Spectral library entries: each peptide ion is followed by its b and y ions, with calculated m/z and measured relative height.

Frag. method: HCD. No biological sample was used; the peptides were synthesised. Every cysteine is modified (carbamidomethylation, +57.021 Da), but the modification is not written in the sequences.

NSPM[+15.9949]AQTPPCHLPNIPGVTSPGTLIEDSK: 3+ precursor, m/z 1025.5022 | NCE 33
147.11 27 y1
202.08 5 b2
234.14 13 y2
478.21 15 y4
591.30 12 y5
700.87 17 y14^2
746.31 6 b7
862.45 7 y8
959.50 65 y9
1046.54 18 y10
1147.58 32 y11
1303.67 13 y13
1400.73 100 y14
1513.81 9 y15
1561.69 33 b14
1724.91 22 y17

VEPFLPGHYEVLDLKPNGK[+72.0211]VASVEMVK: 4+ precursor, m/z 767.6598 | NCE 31
147.11 36 y1
229.12 100 b2
246.18 7 y2
303.17 10 y5^2
326.17 12 b3
382.20 4 y7^2
444.24 7 y12^3
473.24 3 b4
506.26 3 y4
520.76 4 b9^2
586.32 10 b5
634.82 12 b11^2
665.86 57 y12^2
692.36 5 y6
740.40 9 b7
763.40 14 y7
786.44 9 y14^2
795.75 8 y21^3
828.11 39 y22^3
862.47 15 y8
865.80 11 y23^3
900.50 16 y16^2
914.82 6 y24^3
917.99 3 b16^2
947.17 18 y25^3
950.03 7 y17^2
1014.56 10 y18^2
1040.52 19 b9
1096.09 5 y19^2
1103.58 12 b19^2
1119.61 24 y10
1164.62 1 y20^2
1193.13 3 y21^2
1232.15 3 b22^2
1233.65 37 y11
1241.65 12 y22^2
1268.63 12 b11
1298.20 6 y23^2
1330.70 55 y12
1381.72 19 b12

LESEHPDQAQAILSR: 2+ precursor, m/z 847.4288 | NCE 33
175.12 5 y1
243.13 5 b2
262.15 3 y2
330.17 3 b3
375.24 4 y3
459.21 2 b4
488.32 2 y4
549.80 5 y10^2
559.36 3 y5
596.27 18 b5
603.77 1 b11^2
618.33 11 y11^2
682.85 1 y12^2
687.41 3 y6
693.32 1 b6
726.37 9 y13^2
758.45 5 y7
790.89 3 y14^2
808.35 3 b7
886.51 13 y8
936.41 2 b8
1001.54 7 y9
1007.44 1 b9
1098.59 100 y10
1135.50 2 b10
1206.54 3 b11
1235.65 6 y11
1319.62 3 b12
1364.69 1 y12
1432.71 2 b13
1451.72 2 y13

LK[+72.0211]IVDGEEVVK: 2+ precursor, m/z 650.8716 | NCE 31
147.11 15 y1
246.18 9 y2
302.17 1 y5^2
314.21 100 b2
345.25 7 y3
427.29 24 b3
474.29 8 y4
494.27 2 y9^2
526.36 2 b4
528.28 2 b9^2
594.33 6 y10^2
641.39 1 b5
660.36 19 y6
698.41 1 b6
775.38 19 y7
827.45 2 b7
874.45 57 y8
956.49 2 b8
987.54 67 y9
1055.56 1 b9
1187.65 3 y10

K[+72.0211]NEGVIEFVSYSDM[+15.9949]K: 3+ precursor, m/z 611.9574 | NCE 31
147.11 22 y1
294.15 43 y2
315.17 25 b2
330.14 2 y5^2
409.18 9 y3
421.72 2 b7^2
423.19 8 y7^2
444.21 16 b3
495.25 4 b8^2
496.21 47 y4
501.23 8 b4
600.30 45 b5
659.27 44 y5
695.83 2 y12^2
713.38 27 b6
746.30 100 y6
842.43 34 b7
845.37 16 y7
989.49 16 b8
992.44 14 y8
1121.48 1 y9

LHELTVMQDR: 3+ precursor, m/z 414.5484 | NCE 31
175.12 31 y1
209.61 1 y3^2
247.14 1 b4^2
251.15 25 b2
275.13 14 y4^2
290.15 17 y2
297.67 5 b5^2
324.66 1 y5^2
380.19 27 b3
418.20 81 y3
493.28 14 b4
534.26 1 b9^2
549.24 100 y4
564.78 1 y9^2
594.32 26 b5
648.31 10 y5
693.39 22 b6
749.36 1 y6
824.43 1 b7
991.49 1 y8

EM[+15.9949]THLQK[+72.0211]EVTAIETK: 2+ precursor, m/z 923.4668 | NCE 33
147.11 48 y1
248.16 100 y2
277.09 17 b2
377.20 37 y3
478.73 8 b7^2
490.29 33 y4
515.19 26 b4
543.25 23 b8^2
561.32 32 y5
592.78 7 b9^2
628.28 31 b5
643.31 9 b10^2
662.37 33 y6
678.83 11 b11^2
734.90 35 y12^2
756.33 21 b6
761.44 15 y7
785.43 11 y13^2
890.48 27 y8
956.45 19 b7
1085.49 37 b8
1090.60 39 y9
1184.56 27 b9
1218.66 44 y10
1285.61 13 b10
1331.74 41 y11
1356.65 17 b11